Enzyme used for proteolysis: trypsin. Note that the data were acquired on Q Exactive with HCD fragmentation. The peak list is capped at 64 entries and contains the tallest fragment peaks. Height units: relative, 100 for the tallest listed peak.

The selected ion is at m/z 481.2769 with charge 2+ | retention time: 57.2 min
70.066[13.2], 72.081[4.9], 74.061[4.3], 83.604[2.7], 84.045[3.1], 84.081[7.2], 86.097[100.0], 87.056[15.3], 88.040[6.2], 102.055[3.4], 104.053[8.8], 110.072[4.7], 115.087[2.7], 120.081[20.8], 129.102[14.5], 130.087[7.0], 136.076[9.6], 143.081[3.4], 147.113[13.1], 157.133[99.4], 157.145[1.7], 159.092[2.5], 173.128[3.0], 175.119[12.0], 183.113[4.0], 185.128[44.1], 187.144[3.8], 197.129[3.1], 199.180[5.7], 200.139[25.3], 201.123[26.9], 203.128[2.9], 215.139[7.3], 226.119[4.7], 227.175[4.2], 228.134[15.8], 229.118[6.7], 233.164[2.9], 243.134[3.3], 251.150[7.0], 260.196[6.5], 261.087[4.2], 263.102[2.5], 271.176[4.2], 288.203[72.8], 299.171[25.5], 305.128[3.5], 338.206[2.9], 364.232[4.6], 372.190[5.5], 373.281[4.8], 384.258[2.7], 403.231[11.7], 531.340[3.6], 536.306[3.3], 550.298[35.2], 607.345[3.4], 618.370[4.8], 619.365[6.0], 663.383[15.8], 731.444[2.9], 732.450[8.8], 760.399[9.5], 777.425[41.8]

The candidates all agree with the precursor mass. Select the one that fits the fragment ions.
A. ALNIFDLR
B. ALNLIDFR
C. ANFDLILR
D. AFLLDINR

A
Per candidate, the matched b and y ions number 8 for A, 6 for B, 2 for C and 1 for D.

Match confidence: 0.99
Ion assignments: 86.097 -> imm(L/I), 87.056 -> imm(N), 88.040 -> imm(D), 120.081 -> imm(F), 157.133 -> a2+, 175.119 -> y1+, 185.128 -> b2+, 200.139 -> int(LN-CO), 201.123 -> int(DL-CO), 228.134 -> int(LN), 229.118 -> int(DL), 263.102 -> int(FD), 271.176 -> a3+, 288.203 -> y2+, 299.171 -> b3+, 403.231 -> y3+, 550.298 -> y4+, 663.383 -> y5+, 760.399 -> y6-NH3+, 777.425 -> y6+